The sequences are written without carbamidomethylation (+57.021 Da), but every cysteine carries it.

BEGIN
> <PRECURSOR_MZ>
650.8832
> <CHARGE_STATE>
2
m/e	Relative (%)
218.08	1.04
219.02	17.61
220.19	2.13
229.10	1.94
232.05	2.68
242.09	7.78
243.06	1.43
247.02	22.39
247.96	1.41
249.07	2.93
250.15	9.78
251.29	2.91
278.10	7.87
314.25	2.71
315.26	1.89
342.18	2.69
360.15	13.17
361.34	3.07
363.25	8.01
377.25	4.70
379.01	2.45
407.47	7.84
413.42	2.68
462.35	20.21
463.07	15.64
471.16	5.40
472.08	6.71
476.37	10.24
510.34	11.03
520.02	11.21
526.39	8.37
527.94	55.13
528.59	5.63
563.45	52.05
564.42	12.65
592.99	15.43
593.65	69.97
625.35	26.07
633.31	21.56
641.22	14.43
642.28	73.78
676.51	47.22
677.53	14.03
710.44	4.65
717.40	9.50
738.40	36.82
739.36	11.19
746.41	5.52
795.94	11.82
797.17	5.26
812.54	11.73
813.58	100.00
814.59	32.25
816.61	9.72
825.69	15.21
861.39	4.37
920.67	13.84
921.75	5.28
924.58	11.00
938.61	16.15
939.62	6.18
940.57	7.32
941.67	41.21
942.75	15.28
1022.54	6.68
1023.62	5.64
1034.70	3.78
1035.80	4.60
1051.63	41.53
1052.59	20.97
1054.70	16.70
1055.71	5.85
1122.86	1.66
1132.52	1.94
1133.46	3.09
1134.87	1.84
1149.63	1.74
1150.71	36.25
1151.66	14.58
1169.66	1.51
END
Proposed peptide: DMLQHISLLVK(+4) [99%]
Modified residues: a SILAC label on K11 | Formula: C58H97[2H]4N15O16S | Explained intensity: 77% | Backbone bonds with an ion: 10 of 10 | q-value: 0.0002 | From protein: Carboxyl-terminal PDZ ligand of neuronal nitric oxide synthase protein (NOS1AP, O75052) | Position in protein: 344-354 | Species: Homo sapiens | Stretches of unproven order: none
Marked peaks: 219.02 is a2+; 229.10 is b2-H2O+; 247.02 is b2+; 250.15 is y2+; 342.18 is b3-H2O+; 360.15 is b3+; 361.34 is b3+ iso1; 363.25 is y3+; 407.47 is y7++; 462.35 is y8-H2O++; 471.16 is b4-NH3+; 476.37 is y4+; 526.39 is b9++; 527.94 is y9++; 563.45 is y5+; 564.42 is y5+ iso1; 593.65 is y10++; 625.35 is b5+; 642.28 is precursor-H2O++; 676.51 is y6+; 677.53 is y6+ iso1; 710.44 is a6+; 738.40 is b6+; 739.36 is b6+ iso1; 813.58 is y7+; 814.59 is y7+ iso1; 924.58 is y8-NH3+; 938.61 is b8+; 939.62 is b8+ iso1; 941.67 is y8+; 942.75 is y8+ iso1; 1034.70 is b9-NH3+; 1051.63 is b9+; 1052.59 is b9+ iso1; 1054.70 is y9+; 1055.71 is y9+ iso1; 1150.71 is b10+; 1151.66 is b10+ iso1

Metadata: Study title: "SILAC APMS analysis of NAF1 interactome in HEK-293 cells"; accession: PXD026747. The sample was obtained from Homo sapiens. Recorded for this sample: strain: Flp-In T-REx 293; material: cells; time: 3 h induction. Peptides were produced with trypsin as the protease. The spectra were recorded on LTQ Orbitrap Elite. Fragment tolerance: 0.5 m/z.